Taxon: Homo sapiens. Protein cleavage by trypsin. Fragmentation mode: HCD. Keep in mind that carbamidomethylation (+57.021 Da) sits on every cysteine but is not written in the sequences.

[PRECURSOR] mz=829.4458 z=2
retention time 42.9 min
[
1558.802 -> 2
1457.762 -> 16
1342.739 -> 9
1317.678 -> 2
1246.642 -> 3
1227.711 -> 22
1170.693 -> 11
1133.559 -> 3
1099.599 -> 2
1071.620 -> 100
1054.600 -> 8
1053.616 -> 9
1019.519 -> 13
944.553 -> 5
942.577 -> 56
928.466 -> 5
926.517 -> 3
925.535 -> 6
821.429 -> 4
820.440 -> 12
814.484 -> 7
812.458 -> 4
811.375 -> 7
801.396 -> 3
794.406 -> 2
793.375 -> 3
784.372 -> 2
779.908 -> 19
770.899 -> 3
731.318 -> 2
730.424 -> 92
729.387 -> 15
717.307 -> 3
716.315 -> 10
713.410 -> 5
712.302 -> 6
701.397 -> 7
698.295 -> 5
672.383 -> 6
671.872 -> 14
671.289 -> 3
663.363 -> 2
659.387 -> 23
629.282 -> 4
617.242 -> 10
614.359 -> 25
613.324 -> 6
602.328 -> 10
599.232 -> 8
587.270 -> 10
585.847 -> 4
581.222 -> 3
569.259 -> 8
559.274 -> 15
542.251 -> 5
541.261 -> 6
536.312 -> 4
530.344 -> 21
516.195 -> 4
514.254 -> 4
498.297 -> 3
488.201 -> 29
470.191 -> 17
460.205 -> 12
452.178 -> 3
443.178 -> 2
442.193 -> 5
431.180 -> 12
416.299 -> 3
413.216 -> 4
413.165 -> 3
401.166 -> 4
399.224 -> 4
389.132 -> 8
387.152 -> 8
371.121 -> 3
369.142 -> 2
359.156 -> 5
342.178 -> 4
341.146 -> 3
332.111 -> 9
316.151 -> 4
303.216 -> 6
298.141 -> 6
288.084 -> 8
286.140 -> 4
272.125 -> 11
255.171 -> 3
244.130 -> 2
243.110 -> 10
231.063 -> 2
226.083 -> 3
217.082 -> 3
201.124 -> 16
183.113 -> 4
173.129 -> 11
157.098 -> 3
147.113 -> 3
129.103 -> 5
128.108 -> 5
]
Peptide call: VTDDGVELVAENLRK
ID confidence: 0.99
Other possibilities: none in contention
Calculated mass: 1656.8683 Da; Matched intensity: 77%
Peak annotations: 1071.620 y9 | 730.424 y6 | 942.577 y8 | 488.201 b5 | 614.359 y11(2+) | 659.387 y5 | 1227.711 y11 | 530.344 y4 | 779.908 y14(2+) | 470.191 b5-H2O | 201.124 b2 | 1457.762 y13 | 729.387 y13(2+) | 559.274 a6 | 671.872 y12(2+) | 460.205 a5 | 820.440 precursor-H2O(2+) | 431.180 b4 | 272.125 DGV internal | 173.129 a2 | 1170.693 y10 | 716.315 b7 | 587.270 b6 | 1342.739 y12 | 332.111 TDD internal | 1053.616 y9-H2O | 387.152 DDGV internal | 389.132 TDDG internal | 1054.600 y9-NH3 | 569.259 b6-H2O | 288.084 DDG internal | 298.141 b3-H2O | 303.216 y2 | 698.295 b7-H2O | 928.466 b9 | 129.103 y1-H2O | 316.151 b3 | 812.458 y7-NH3 | 401.166 DGVE internal | 536.312 y9(2+) | 286.140 GVE internal | 183.113 b2-H2O | 399.224 GVEL internal | 585.847 y10(2+) | 416.299 y3 | 770.899 y14-H2O(2+) | 413.165 b4-H2O | 157.098 GV internal | 217.082 TD internal | 147.113 y1 | 1558.802 y14 | 663.363 y12-NH3(2+) | 231.063 DD internal